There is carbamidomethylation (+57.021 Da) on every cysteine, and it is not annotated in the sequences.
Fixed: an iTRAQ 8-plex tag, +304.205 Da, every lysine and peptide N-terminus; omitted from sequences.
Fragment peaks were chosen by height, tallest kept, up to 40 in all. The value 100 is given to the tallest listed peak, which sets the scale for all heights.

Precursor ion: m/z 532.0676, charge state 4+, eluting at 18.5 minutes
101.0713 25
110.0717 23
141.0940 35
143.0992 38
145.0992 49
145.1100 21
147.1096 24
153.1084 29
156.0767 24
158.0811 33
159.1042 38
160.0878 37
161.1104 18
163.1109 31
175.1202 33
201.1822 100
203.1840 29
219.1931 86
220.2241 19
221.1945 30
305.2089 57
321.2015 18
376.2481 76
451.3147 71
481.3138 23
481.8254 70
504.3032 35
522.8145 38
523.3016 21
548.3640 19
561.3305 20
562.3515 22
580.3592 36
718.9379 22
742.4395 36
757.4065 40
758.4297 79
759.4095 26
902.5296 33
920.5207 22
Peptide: AQGQGGPNKVEK
Certainty: 99%
Other possibilities: none found
Elemental formula: C71[13C]21H157N26[15N]3O27
Explained intensity: 24%
Bond coverage: 6 of 11
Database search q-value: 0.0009
Protein's organism: Penaeus vannamei
Observed mass: 2124.241 Da
Fragment ions: 451.31 y1 | 580.36 y2 | 718.94 y8++ | 376.25 b1 | 504.30 b2 | 561.33 b3 | 562.35 y2-H2O | 101.07 imm Q | 305.21 intact tag

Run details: Origin (species): Penaeus vannamei. Conditions of this sample: material: hepatopancreas; treatment: white spot syndrome virus infection; time: 12 h post infection. Protease: trypsin. The peptides were measured on Q Exactive HF.